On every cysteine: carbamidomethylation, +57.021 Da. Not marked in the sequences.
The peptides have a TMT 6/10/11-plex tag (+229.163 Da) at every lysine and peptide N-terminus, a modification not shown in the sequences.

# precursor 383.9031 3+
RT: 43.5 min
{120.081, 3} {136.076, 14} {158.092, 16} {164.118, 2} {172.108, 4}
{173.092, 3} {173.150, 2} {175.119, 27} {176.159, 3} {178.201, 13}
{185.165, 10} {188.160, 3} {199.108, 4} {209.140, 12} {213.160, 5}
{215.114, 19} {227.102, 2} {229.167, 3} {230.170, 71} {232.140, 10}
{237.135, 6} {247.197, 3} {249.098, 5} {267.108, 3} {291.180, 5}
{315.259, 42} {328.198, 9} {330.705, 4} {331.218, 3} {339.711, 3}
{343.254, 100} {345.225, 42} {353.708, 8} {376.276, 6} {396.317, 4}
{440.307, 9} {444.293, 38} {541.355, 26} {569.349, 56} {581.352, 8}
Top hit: IPEHVLGR, probability 0.99
PTMs: only the fixed ones; Calculated mass: 1148.6869 Da; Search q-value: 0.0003; Taxon: Mus musculus; Precursor neutral mass: 1148.687 Da; Order not fixed by the main ion series: none
Peak labels: y(1)-NH3 (158.092); y(1) (175.119); int VL-CO (185.165); int PE-CO (199.108); int HV-CO (209.140); int VL (213.160); y(2)-NH3 (215.114); int PE (227.102); whole tag (230.170); y(2) (232.140); int HV (237.135); int EH-H2O (249.098); int EH (267.108); y(5) 2+ (291.180); a(1) (315.259); y(3)-NH3 (328.198); b(1) (343.254); y(3) (345.225); b(4) 2+ (353.708); b(2) (440.307); y(4) (444.293); a(3) (541.355); b(3) (569.349); y(5) (581.352)

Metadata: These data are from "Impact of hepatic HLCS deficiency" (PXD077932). Species of origin: Mus musculus. The protein sample was treated with trypsin for digestion. The peptide ions were fragmented by HCD; the mass spectrometer was Orbitrap Fusion Lumos.